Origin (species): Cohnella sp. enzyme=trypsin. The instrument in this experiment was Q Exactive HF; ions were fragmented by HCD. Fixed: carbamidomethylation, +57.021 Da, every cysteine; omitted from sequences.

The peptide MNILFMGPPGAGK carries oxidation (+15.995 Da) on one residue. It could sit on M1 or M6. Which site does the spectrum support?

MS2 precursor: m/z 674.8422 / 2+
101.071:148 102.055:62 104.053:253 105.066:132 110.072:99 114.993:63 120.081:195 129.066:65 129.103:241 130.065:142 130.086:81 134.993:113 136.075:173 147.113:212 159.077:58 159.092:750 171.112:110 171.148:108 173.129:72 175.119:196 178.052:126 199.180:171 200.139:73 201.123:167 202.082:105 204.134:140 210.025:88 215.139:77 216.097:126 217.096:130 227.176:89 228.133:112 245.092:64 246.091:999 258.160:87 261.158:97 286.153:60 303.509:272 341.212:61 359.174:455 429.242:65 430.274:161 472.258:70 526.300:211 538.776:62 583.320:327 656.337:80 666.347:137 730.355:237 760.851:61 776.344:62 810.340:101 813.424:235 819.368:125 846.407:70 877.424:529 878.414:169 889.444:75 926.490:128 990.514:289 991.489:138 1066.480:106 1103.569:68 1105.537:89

Answer: M6 (MNILFM[Oxidation]GPPGAGK). Ion(s) b2 at 246.091, b3 at 359.174 and y9 at 877.424: match for M6, no match for M1.

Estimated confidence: 99%
Fragment assignments: 147.11 y1 | 204.13 y2 | 429.24 y5 | 526.30 y6 | 583.32 y7 | 730.36 y8 | 877.42 y9 | 990.51 y10 | 246.09 b2 | 359.17 b3 | 472.26 b4 | 129.10 y1-H2O | 130.09 y1-NH3 | 813.42 y9-CH4SO | 104.05 immonium M | 120.08 immonium F